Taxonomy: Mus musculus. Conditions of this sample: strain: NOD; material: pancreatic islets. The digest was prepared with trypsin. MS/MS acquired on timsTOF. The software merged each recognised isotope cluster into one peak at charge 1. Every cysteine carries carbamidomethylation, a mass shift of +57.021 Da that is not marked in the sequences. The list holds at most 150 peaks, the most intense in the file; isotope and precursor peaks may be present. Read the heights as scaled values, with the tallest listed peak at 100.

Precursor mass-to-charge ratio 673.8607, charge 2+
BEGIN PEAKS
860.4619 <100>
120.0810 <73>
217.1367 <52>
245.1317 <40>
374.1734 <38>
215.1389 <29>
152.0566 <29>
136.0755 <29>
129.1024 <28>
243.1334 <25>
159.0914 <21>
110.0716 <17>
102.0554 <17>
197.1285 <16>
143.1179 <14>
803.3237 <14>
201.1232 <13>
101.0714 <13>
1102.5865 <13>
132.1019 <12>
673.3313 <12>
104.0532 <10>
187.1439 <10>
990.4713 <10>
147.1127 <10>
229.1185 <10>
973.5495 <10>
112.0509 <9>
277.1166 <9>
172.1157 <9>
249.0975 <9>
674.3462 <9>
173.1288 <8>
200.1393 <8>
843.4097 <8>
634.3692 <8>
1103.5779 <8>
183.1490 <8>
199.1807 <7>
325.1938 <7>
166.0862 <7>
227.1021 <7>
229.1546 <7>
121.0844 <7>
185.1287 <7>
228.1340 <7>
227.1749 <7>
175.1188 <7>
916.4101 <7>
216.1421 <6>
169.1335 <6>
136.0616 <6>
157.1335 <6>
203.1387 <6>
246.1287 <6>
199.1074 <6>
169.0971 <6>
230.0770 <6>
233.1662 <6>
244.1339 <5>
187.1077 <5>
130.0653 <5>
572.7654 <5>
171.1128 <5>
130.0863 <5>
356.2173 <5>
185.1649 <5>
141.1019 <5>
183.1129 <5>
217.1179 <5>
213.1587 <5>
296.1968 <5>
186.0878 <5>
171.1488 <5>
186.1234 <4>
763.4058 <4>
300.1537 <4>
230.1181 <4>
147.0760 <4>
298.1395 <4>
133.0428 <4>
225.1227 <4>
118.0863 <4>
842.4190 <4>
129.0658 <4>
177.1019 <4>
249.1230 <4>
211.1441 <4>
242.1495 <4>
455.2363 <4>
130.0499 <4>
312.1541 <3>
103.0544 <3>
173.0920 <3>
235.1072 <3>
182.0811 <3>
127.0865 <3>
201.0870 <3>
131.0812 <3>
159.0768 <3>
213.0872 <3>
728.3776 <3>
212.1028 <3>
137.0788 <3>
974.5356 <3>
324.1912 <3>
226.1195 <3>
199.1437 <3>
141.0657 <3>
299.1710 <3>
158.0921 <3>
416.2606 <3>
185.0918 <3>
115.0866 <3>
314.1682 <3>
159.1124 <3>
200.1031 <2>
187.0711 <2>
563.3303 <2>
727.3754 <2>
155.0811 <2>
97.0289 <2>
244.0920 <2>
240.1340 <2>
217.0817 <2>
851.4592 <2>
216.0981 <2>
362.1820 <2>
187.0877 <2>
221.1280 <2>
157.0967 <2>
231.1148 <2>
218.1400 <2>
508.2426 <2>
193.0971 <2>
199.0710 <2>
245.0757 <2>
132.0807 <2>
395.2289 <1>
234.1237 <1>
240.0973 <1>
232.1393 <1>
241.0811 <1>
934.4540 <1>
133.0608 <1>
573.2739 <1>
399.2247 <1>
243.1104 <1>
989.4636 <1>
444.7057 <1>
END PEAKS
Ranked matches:
  MLELPEAFLAGR [99%]
Modifications: none | Elemental formula: C61H99N15O17S | Calculated mass: 1345.7064 Da | From protein: Aromatic-L-amino-acid decarboxylase (Ddc, O88533) | Taxon: Mus musculus | Observed mass: 1345.707 Da | Order not shown by the fragments: M1-L2, L9-A10
Ions assigned: y8 at 860.46; imm F at 120.08; a2 at 217.14; b2 at 245.13; b3 at 374.17; imm E at 102.06; y10 at 1102.59; imm M at 104.05; y9 at 973.55; y6 at 634.37; imm F M+1 at 121.08; y1 at 175.12; internal LEL at 356.22; y7 at 763.41; internal PEA at 298.14; internal LAG at 242.15; y1-17 at 158.09; y4 at 416.26; y5 at 563.33; a2 M+1 at 218.14; y2 at 232.14